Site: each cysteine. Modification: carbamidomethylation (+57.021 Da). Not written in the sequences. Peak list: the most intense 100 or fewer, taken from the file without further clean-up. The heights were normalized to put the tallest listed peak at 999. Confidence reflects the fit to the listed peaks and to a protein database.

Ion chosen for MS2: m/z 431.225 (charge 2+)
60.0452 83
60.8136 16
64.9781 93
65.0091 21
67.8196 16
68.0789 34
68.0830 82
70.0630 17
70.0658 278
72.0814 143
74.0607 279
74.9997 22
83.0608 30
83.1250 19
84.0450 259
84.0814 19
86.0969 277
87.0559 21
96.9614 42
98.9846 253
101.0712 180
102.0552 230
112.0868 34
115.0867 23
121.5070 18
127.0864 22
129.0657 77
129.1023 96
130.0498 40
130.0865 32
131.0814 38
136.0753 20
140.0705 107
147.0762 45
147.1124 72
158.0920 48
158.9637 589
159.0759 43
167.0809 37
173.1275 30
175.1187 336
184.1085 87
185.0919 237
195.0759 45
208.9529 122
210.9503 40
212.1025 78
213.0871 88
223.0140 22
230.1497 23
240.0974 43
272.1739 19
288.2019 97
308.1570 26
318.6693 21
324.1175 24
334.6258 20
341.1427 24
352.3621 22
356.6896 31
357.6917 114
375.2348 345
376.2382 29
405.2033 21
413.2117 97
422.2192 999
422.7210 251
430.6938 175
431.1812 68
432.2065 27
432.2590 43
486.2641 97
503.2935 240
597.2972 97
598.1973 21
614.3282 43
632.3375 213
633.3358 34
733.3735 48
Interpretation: QTEQSLR (0.99)
Modified residues: none
Theoretical neutral mass: 860.4352 Da
Share of listed intensity explained: 53%
Cleavages seen: 5 of 6
Termini: one end was not made by the enzyme
Stretches of unproven order: Q1-T2
Explained peaks: 175.1187 y1+, 288.2019 y2+, 375.2348 y3+, 503.2935 y4+, 632.3375 y5+, 158.0920 y1-NH3+, 486.2641 y4-NH3+, 614.3282 y5-H2O+, 308.1570 y5-NH3++, 212.1025 b2-H2O+, 213.0871 b2-NH3+, 341.1427 b3-H2O+, 101.0712 a1+, 422.2192 precursor-H2O++, 60.0452 S immonium, 74.0607 T immonium, 84.0450 E-H2O immonium, 86.0969 L/I immonium, 102.0552 E immonium, 112.0868 R-NH3 immonium, 376.2382 y3+ isotope, 422.7210 precursor-H2O++ isotope, 633.3358 y5+ isotope

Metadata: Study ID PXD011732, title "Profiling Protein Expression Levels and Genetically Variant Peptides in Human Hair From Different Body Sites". The sample analysed here came from Homo sapiens. Protein cleavage by trypsin. Run on Q Exactive, fragmented with HCD.